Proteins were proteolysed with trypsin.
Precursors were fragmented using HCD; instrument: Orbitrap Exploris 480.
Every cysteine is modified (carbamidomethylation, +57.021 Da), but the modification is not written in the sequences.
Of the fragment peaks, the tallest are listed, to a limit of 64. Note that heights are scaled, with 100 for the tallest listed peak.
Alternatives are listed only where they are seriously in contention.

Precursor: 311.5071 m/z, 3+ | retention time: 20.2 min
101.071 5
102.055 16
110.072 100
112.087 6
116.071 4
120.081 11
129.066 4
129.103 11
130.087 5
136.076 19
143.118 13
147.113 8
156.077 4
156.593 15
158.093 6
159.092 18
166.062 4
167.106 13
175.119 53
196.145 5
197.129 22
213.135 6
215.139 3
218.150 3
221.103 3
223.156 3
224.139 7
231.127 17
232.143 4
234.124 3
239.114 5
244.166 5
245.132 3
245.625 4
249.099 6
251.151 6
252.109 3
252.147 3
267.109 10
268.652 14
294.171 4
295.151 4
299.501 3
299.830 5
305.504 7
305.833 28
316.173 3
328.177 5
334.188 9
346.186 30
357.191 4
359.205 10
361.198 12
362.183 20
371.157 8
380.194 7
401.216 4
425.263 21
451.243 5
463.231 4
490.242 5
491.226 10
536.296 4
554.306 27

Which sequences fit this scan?
1. QLHELHR (near certain, 99%)

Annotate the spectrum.
  175.119 y1
  156.593 y2++
  425.263 y3
  213.135 y3++
  554.306 y4
  346.186 y5++
  231.127 y5+++
  158.093 y1-NH3
  295.151 y2-NH3
  536.296 y4-H2O
  268.652 y4-H2O++
  224.139 b2-H2O
  361.198 b3-H2O
  362.183 b3-NH3
  490.242 b4-H2O
  491.226 b4-NH3
  245.625 b4-H2O++
  101.071 a1
  305.504 parent-H2O+++
  305.833 parent-NH3+++
  223.156 int. LH-CO
  239.114 int. HE-CO
  249.099 int. HE-H2O
  251.151 int. LH
  267.109 int. HE
  380.194 int. LHE
  102.055 immonium E
  110.072 immonium H
  112.087 immonium R-NH3